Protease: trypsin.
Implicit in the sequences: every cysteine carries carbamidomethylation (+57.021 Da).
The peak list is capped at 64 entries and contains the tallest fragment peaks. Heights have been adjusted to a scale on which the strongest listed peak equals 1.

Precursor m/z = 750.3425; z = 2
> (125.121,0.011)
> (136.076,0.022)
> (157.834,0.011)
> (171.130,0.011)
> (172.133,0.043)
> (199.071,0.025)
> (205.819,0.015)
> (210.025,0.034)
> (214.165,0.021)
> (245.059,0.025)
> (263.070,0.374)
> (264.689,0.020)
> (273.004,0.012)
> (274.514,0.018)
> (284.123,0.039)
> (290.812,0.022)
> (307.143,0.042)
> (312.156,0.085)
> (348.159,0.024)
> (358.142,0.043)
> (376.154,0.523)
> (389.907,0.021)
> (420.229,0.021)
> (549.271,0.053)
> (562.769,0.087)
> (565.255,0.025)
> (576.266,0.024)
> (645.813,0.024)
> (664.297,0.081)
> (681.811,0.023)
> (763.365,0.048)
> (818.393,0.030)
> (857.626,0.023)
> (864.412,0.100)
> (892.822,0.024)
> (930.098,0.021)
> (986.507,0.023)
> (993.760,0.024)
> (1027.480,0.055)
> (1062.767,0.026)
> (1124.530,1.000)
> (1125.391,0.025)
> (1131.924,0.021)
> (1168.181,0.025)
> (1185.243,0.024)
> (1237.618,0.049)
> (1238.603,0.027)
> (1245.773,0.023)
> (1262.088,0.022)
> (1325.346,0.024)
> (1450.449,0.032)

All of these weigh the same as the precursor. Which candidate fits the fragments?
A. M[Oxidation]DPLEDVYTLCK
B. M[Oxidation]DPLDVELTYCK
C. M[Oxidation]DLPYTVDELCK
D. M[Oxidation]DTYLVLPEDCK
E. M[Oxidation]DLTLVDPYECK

Result: C, M[Oxidation]DLPYTVDELCK. Matches (b and y ions) = 5 for A, 4 for B, 12 for C, 3 for D and 6 for E.

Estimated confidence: 99%
Labelled peaks:
* 136.076 = imm Y
* 199.071 = b2-CH4SO
* 245.059 = b2-H2O
* 263.070 = b2
* 307.143 = y2
* 312.156 = b3-CH4SO
* 348.159 = a3
* 358.142 = b3-H2O
* 376.154 = b3
* 420.229 = y3
* 549.271 = y4
* 562.769 = y9^2
* 576.266 = internal PYTVD
* 664.297 = y5
* 763.365 = y6
* 864.412 = y7
* 1027.480 = y8
* 1124.530 = y9
* 1237.618 = y10